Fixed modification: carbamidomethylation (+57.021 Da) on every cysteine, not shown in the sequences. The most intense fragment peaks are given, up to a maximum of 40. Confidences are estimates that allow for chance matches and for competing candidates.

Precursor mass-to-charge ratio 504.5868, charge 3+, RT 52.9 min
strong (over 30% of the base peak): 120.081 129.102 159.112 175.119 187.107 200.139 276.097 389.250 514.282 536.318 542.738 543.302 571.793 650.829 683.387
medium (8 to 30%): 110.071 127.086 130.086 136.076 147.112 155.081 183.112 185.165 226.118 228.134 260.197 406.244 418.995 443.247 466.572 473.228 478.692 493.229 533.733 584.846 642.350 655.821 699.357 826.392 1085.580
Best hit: NPGTDTDKFFTIR (very high, 99%)
Modified residues: none | Chemical formula: C67H102N18O22 | Matched intensity: 41% | Bond coverage: 9 of 12 | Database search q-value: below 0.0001
Peak identities:
* 120.081 = immonium F
* 536.318 = y4
* 683.387 = y5
* 389.250 = y3
* 650.829 = y11(2+)
* 175.119 = y1
* 571.793 = y9(2+)
* 514.282 = y8(2+)
* 466.572 = y12(3+)
* 406.244 = y6(2+)
* 699.357 = y12(2+)

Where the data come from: The analysed material came from Nasonia vitripennis. The digest was prepared with trypsin. Recorded on Q Exactive HF.